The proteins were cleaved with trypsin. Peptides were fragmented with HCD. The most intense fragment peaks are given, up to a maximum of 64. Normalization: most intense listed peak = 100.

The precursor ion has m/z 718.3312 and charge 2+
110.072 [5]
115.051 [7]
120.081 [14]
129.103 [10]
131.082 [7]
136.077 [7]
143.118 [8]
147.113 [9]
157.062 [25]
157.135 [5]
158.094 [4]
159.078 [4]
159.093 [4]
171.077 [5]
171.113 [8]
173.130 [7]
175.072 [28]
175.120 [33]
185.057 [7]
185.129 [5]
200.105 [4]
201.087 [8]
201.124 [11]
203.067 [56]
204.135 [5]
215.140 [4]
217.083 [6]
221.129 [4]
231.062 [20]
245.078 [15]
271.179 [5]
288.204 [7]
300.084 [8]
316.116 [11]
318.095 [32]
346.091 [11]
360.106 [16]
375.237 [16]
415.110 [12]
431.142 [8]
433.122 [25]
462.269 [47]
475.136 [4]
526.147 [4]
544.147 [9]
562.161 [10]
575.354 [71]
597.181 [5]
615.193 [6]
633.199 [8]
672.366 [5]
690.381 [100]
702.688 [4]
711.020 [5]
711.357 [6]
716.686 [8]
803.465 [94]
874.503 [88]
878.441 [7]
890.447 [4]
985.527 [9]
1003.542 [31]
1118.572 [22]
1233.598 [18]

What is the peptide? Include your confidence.
SDDDEALDISSIR
Confidence in the match: 0.99

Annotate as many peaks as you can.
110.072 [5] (?)
115.051 [7] (?)
120.081 [14] (?)
129.103 [10] (?)
131.082 [7] (?)
136.077 [7] (?)
143.118 [8] (?)
147.113 [9] (?)
157.062 [25] (?)
157.135 [5] (internal AL-CO)
158.094 [4] (y1-NH3)
159.078 [4] (?)
159.093 [4] (?)
171.077 [5] (?)
171.113 [8] (?)
173.130 [7] (internal IS-CO)
175.072 [28] (a2)
175.120 [33] (y1)
185.057 [7] (b2-H2O)
185.129 [5] (internal AL)
200.105 [4] (?)
201.087 [8] (internal EA)
201.124 [11] (internal IS)
203.067 [56] (b2)
204.135 [5] (?)
215.140 [4] (?)
217.083 [6] (internal DE-CO)
221.129 [4] (?)
231.062 [20] (internal DD)
245.078 [15] (internal DE)
271.179 [5] (y2-NH3)
288.204 [7] (y2)
300.084 [8] (b3-H2O)
316.116 [11] (internal DEA)
318.095 [32] (b3)
346.091 [11] (internal DDD)
360.106 [16] (internal DDE)
375.237 [16] (y3)
415.110 [12] (b4-H2O)
431.142 [8] (internal DDEA)
433.122 [25] (b4)
462.269 [47] (y4)
475.136 [4] (internal DDDE)
526.147 [4] (?)
544.147 [9] (?)
562.161 [10] (b5)
575.354 [71] (y5)
597.181 [5] (?)
615.193 [6] (b6-H2O)
633.199 [8] (b6)
672.366 [5] (y6-H2O)
690.381 [100] (y6)
702.688 [4] (?)
711.020 [5] (?)
711.357 [6] (?)
716.686 [8] (?)
803.465 [94] (y7)
874.503 [88] (y8)
878.441 [7] (?)
890.447 [4] (?)
985.527 [9] (y9-H2O)
1003.542 [31] (y9)
1118.572 [22] (y10)
1233.598 [18] (y11)

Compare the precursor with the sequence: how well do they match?
m/z (calc) = 718.3310; error = +0.3 ppm.

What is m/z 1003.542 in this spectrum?
Ion: y9. m/z: 1003.542. Corresponds to the last 9 residues (EALDISSIR), charge 1+.

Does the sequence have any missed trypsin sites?
None.